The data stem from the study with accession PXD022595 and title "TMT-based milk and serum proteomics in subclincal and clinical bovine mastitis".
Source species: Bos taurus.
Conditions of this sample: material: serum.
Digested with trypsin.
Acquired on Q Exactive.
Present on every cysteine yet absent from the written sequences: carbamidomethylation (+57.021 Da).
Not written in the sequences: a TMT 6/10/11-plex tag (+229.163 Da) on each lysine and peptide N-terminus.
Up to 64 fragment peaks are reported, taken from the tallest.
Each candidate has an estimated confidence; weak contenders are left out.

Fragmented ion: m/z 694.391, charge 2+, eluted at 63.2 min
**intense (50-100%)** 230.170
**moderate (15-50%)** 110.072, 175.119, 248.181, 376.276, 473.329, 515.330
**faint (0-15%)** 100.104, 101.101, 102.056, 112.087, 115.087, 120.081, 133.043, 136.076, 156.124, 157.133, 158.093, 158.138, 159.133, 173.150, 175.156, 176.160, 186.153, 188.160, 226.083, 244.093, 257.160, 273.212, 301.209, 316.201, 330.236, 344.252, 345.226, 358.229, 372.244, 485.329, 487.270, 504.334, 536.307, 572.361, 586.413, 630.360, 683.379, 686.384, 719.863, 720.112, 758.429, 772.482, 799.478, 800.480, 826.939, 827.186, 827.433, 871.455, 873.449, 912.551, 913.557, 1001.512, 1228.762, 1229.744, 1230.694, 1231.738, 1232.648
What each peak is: cleaved tag 230.17, y5 515.33, y1 175.12, b2 372.24, b7 873.45, b1 301.21, internal-N(+0.98)AG 244.09, a1 273.21, E immonium 102.06, b3 485.33, R-17 immonium 112.09, y2-17 257.16, y1-17 158.09, y6 630.36, b6 758.43, b9 1001.51, b4 572.36, a2 344.25
Proposed sequence: AAISGEN(+0.98)AGLVR 0.99
Modified residues: deamidation on N7; Calculated monoisotopic mass: 1386.7670 Da; Backbone bonds with an ion: 8 of 11; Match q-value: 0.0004; Protein's organism: Bos taurus; Observed mass: 1386.767 Da; Order not shown by the fragments: G5-E6, A8-G9, L10-V11